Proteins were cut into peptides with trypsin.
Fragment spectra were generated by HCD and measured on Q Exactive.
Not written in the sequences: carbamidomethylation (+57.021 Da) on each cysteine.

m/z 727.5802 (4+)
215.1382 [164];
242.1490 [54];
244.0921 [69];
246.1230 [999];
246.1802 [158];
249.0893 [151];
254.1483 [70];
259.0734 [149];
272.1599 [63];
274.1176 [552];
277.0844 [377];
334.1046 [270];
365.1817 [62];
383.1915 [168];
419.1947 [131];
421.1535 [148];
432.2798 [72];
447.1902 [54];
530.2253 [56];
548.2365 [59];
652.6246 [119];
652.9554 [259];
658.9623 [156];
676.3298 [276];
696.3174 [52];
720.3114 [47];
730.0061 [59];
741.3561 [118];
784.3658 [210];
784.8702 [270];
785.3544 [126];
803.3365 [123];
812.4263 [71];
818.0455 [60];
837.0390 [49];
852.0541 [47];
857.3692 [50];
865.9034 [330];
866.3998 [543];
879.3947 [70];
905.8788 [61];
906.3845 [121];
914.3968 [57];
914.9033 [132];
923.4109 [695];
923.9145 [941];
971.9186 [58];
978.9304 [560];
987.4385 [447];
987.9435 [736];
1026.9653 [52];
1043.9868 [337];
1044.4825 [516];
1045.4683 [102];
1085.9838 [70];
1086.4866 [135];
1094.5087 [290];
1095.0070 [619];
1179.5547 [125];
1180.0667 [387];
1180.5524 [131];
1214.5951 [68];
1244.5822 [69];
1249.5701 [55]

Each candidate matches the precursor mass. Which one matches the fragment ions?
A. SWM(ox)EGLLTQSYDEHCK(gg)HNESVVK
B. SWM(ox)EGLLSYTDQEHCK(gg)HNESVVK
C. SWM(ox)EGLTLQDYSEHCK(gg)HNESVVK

Candidate C, SWM(ox)EGLTLQDYSEHCK(gg)HNESVVK.

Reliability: 0.99
Interpreted peaks:
- y2, 246.1802
- y4, 432.2798
- y7, 812.4263
- y9, 1214.5951
- y10^2, 676.3298
- y12^2, 784.3658
- y13^2, 865.9034
- y14^2, 923.4109
- y15^2, 987.4385
- y16^2, 1043.9868
- y16^3, 696.3174
- y17^2, 1094.5087
- y17^3, 730.0061
- y19^2, 1179.5547
- b2, 274.1176
- b3, 421.1535
- b6, 720.3114
- y5-H2O^2, 272.1599
- y14-H2O^2, 914.3968
- y14-NH3^2, 914.9033
- y15-NH3^2, 978.9304
- y17-NH3^2, 1085.9838
- b7-H2O, 803.3365
- b9-H2O, 1044.4825
- b9-NH3, 1045.4683
- a2, 246.1230
- internal LT, 215.1382
- internal LQ, 242.1490
- internal QD, 244.0921
- internal M(ox)E-CO, 249.0893
- internal M(ox)E-H2O, 259.0734
- internal M(ox)E, 277.0844
- internal M(ox)EG, 334.1046
- internal M(ox)EGL, 447.1902
- y12^2 13C, 784.8702
- y13^2 13C, 866.3998
- y14^2 13C, 923.9145
- y15^2 13C, 987.9435
- y17-NH3^2 13C, 1086.4866
- y17^2 13C, 1095.0070